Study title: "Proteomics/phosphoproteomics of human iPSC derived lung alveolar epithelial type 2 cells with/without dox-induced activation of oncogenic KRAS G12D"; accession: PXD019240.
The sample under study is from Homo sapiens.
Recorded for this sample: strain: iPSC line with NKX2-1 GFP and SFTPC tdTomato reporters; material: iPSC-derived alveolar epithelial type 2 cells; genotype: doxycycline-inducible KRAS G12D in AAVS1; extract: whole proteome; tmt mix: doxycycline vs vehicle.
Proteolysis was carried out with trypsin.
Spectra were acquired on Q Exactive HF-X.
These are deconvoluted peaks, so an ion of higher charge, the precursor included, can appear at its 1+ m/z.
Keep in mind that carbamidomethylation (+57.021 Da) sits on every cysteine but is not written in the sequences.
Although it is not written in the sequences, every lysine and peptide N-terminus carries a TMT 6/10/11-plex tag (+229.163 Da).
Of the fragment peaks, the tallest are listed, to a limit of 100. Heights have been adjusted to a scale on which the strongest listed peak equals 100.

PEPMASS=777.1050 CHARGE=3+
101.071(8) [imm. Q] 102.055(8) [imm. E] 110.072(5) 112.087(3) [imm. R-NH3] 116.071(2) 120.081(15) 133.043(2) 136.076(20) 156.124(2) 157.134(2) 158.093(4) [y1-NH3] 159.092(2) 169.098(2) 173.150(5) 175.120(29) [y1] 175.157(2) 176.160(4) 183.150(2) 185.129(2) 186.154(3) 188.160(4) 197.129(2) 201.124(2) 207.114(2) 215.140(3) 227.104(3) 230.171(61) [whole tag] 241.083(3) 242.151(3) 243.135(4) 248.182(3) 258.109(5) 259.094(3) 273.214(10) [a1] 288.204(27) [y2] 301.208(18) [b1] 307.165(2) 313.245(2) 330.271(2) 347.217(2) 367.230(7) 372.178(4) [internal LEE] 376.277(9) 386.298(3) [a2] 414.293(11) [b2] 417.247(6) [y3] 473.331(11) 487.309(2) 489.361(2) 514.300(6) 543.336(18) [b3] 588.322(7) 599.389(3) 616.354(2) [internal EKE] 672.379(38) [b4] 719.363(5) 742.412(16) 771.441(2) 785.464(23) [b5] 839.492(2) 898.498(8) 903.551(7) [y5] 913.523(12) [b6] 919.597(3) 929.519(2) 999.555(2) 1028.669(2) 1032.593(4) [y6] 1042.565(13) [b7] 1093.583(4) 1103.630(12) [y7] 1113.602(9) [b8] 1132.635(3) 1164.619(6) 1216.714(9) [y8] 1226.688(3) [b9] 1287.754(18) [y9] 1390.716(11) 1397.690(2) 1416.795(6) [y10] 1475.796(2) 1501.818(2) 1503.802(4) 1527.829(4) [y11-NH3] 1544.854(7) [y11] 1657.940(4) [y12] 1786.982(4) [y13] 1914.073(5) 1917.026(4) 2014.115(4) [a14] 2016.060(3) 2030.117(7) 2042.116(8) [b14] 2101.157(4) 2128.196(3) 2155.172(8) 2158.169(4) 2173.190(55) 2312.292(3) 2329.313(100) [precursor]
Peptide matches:
1. ALEELQEALAEKEELR (prob. 99%)
Explained intensity: 59%
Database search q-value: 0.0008
From protein: Protein Hook homolog 1 (HOOK1, Q9UJC3)
Protein positions: 183-198
Protein's organism: Homo sapiens
Neutral mass: 2328.293 Da
Stretches of unproven order: K12-E13